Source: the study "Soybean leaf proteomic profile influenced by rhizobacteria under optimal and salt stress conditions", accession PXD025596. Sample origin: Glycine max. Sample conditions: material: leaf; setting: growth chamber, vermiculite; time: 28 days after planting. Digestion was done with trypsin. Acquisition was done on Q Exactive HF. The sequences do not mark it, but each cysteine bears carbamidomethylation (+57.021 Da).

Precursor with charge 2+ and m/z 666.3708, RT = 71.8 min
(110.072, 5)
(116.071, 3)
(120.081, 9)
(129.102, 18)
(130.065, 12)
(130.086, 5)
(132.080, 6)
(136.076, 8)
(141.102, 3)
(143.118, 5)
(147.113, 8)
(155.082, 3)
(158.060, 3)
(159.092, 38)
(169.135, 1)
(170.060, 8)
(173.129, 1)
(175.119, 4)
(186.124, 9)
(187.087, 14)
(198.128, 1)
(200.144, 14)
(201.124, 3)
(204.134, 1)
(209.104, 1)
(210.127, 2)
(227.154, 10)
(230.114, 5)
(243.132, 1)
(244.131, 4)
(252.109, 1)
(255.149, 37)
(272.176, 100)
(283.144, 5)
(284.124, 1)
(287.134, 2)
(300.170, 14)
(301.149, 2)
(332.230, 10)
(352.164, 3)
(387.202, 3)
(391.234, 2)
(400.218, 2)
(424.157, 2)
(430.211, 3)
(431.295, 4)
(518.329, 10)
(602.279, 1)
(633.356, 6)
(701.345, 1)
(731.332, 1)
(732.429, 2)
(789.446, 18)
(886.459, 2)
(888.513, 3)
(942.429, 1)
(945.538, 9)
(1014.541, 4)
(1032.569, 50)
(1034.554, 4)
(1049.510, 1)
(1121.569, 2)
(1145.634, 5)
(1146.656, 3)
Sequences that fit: {"WISGVGVDSVGKK": "98%"}
Modifications: none | Chemical formula: C60H98N16O18 | Theoretical neutral mass: 1330.7245 Da | From protein: Ribulose bisphosphate carboxylase/oxygenase activase, chloroplastic (RCAbeta, C6T859)
Peak identities:
mz,ion
129.102,y1-H2O+
130.086,y1-NH3+
147.113,y1+
159.092,imm. W
173.129,internal IS-CO
186.124,internal GK
201.124,internal IS
244.131,internal SGV
272.176,a2+
300.170,b2+
301.149,internal SGVG
332.230,y3+
387.202,b3+
431.295,y4+
518.329,y5+
633.356,y6+
732.429,y7+
789.446,y8+
888.513,y9+
945.538,y10+
1032.569,y11+